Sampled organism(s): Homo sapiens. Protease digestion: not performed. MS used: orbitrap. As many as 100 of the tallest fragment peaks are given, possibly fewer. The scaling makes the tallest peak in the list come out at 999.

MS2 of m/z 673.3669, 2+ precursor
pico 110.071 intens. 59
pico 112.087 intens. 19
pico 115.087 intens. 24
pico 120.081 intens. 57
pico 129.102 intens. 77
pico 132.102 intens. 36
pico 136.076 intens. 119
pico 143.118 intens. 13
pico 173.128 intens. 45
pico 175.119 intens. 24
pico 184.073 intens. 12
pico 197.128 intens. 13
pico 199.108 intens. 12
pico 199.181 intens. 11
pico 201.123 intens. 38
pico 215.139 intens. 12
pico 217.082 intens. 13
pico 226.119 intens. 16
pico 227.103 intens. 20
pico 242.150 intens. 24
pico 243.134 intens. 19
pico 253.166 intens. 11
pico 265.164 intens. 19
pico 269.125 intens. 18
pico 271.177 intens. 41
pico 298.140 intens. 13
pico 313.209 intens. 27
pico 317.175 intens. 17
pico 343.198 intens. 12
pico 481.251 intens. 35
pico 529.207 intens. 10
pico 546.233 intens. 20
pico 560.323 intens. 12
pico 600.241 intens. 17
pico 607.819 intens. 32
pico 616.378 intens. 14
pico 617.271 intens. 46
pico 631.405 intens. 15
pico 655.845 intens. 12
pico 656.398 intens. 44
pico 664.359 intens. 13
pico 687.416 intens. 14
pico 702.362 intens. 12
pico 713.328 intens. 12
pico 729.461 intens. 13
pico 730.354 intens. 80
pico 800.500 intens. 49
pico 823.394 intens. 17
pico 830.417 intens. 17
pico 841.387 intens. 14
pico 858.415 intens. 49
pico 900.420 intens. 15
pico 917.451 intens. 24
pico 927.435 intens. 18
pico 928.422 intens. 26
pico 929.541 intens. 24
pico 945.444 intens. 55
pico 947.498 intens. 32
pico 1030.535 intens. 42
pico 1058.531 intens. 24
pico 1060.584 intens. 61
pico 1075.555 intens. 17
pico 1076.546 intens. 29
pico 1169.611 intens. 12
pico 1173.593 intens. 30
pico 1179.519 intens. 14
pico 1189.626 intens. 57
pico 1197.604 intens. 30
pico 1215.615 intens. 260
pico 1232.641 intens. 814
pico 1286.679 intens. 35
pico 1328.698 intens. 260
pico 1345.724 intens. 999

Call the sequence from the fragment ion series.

Precursor: m/z 673.3669; charge: 2+; neutral mass: 1344.719 Da.

From the C-terminus, the y series, with water plus one proton (19.018) as its origin:
y1 132.102: +113.084 = L/I
y? 616.378: +484.276 = an unread stretch
y? 729.461: +113.083 = L/I
y? 800.500: +71.039 = A
y? 929.541: +129.041 = E
y? 1060.584: +131.043 = M
y? 1189.626: +129.042 = E
Step from the last y ion to MH+: 156.10 = R

Reading the b ions from the N-terminus, with a proton (1.007) as the start:
b? 546.233: +545.226 = an unread stretch
b? 617.271: +71.038 = A
b? 730.354: +113.083 = L/I
b? 858.415: +128.061 = Q
b? 945.444: +87.029 = S
b? 1058.531: +113.087 = L/I
Interval from the last b ion to the full peptide (MH+ less H2O): 269.18 = possibly L/I + R (order not shown)

b 1058.531 plus y 132.102 differs from the neutral mass plus two protons by 156.10 = R

This spectrum was matched to REMEALQSLRL, which has a computed mass of 1344.718 Da. The ladders do not distinguish L from I.

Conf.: high
Peak assignments:
132.102	y1
616.378	y5
729.461	y6
800.500	y7
929.541	y8
1060.584	y9
1189.626	y10
546.233	b4
617.271	b5
730.354	b6
858.415	b7
945.444	b8
1058.531	b9
607.819	b10(2+)
271.177	y2-17
269.125	b2-17
529.207	b4-17
600.241	b5-17
713.328	b6-17
841.387	b7-17
927.435	b8-18
928.422	b8-17
1197.604	b10-17
702.362	a6
830.417	a7
917.451	a8
1030.535	a9
664.359	p-18(2+)
1345.724	p
112.087	Imm-R-17